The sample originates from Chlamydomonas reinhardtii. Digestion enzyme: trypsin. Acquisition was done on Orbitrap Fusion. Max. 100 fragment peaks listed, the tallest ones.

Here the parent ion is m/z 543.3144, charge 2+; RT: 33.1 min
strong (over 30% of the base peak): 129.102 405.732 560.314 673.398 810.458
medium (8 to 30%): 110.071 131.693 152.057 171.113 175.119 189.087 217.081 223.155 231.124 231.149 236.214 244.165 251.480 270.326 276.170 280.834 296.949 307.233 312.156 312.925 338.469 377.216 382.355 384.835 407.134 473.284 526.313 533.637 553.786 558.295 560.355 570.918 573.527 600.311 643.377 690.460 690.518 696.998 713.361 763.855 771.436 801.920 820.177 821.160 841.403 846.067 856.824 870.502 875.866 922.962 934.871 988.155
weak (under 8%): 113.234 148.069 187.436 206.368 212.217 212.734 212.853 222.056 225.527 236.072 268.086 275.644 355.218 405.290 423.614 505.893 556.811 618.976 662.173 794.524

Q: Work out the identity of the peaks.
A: 405.73 (y7(2+)), 810.46 (y7), 673.40 (y6), 560.31 (y5), 276.17 (b2), 110.07 (Imm-H), 526.31 (b4), 175.12 (y1), 473.28 (y4)

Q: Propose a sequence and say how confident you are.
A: FKHLSGLQR
P(correct): 0.99
Competing matches: nothing close

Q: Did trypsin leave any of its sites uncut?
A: The enzyme failed to cut after K2, giving a count of 1.

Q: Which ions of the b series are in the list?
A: b2 and b4.

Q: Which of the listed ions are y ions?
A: y1, y4, y5, y6 and y7.